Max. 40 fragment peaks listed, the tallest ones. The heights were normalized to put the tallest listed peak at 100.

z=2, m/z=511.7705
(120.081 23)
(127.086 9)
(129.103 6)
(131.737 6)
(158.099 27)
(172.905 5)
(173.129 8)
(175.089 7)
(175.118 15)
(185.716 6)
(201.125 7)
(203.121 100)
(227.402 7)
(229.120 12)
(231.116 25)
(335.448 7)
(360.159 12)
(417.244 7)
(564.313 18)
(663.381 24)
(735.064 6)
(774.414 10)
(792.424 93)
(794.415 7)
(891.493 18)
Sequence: MVEVFLER (0.99)
PTMs: none
Elemental formula: C46H75N11O13S
Backbone bonds with an ion: 6 of 7
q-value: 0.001
Organism: Escherichia coli
Precursor neutral mass: 1021.526 Da
Peptide ends: one end was not made by the enzyme
Order not shown by the fragments: L6-E7
Peak assignments:
203.121	a2
792.424	y6
231.116	b2
663.381	y5
120.081	imm. F
891.493	y7
564.313	y4
175.118	y1
360.159	b3
229.120	int. VE
774.414	y6-H2O
417.244	y3
201.125	int. VE-CO

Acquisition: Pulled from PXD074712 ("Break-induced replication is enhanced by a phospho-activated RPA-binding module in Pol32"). The study's record names Escherichia coli and Saccharomyces cerevisiae. The sample: material: recombinant Trx-Pol32 RBM (aa 248-264) fusion protein expressed in E. coli; treatment: in vitro kinase reaction with TAP-tagged Cdc5. Cleavage enzyme: trypsin. The mass spectrometer used was Orbitrap Exploris 480, with HCD as the fragmentation method.